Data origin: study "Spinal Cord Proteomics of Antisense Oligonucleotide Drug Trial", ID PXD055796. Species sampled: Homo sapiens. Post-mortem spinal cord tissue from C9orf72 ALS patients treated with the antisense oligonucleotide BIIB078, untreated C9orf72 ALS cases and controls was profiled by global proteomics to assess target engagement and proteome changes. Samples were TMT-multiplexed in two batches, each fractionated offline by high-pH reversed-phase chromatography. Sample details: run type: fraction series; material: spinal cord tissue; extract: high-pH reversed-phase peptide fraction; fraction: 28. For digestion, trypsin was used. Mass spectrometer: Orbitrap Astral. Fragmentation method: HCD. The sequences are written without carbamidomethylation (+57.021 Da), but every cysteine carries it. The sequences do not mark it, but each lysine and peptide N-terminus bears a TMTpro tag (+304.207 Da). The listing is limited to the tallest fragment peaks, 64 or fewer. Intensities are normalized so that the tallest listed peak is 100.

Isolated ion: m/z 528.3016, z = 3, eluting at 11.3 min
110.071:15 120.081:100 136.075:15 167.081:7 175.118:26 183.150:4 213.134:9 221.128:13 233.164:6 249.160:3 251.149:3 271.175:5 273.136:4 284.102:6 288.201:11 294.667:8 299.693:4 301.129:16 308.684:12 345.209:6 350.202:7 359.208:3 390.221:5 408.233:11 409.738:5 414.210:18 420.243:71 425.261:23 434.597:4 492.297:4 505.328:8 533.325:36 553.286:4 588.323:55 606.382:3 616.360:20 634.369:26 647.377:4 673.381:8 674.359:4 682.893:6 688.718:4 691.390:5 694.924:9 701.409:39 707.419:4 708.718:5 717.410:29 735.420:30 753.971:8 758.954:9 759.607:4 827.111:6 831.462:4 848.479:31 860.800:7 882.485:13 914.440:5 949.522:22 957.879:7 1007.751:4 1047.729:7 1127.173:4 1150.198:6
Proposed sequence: DLTTFLYHLR, 0.99
Calculated mass: 1581.8840 Da
Mass error: -0.6 ppm
Matched intensity: 76%
Protein: Solute carrier family 12 member 5 (SLC12A5, Q9H2X9)
Protein's organism: Homo sapiens
Measured neutral mass: 1581.883 Da
Ions assigned: imm. H 110.071, imm. F 120.081, imm. Y 136.075, y_1 175.118, y_3²⁺ 213.134, int(HL) 251.149, y_2-NH3 271.175, int(YH-CO) 273.136, y_2 288.201, y_4²⁺ 294.667, int(YH) 301.129, y_3-NH3 408.233, int(LYH) 414.210, b_1 420.243, y_3 425.261, a_2 505.328, b_2 533.325, y_4 588.323, a_3 606.382, b_3-H2O 616.360, b_3 634.369, y_5 701.409, a_4 707.419, b_4-H2O 717.410, b_4 735.420, y_6 848.479, b_5 882.485, y_7 949.522